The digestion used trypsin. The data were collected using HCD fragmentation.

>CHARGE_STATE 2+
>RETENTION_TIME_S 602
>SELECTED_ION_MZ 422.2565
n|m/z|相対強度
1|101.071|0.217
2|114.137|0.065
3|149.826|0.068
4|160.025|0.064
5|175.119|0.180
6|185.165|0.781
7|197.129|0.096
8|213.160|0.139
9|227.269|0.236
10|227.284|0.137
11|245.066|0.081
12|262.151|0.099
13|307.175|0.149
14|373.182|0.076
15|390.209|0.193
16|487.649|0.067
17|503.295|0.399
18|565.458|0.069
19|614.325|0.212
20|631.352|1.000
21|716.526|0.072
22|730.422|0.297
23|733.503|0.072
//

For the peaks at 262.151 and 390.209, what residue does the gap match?
The residue mass of glutamine (Q) is 128.059, which matches the gap of 128.058.

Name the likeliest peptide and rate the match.
IVQIQSR (almost certain)

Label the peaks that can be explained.
101.07: Q immonium
175.12: y1
185.17: a2
213.16: b2
262.15: y2
307.18: y5-H2O(2+)
373.18: y3-NH3
390.21: y3
503.30: y4
614.33: y5-NH3
631.35: y5
730.42: y6

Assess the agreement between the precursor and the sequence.
The m/z should be 422.2560 in theory, so the error is +1.2 ppm.

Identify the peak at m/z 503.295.
The peak at m/z 503.295 comes from y4, that is, the last 4 residues (IQSR), charge 1+.

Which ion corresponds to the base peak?
Identity of m/z 631.352: y5 - the last 5 residues (QIQSR), charge 1+.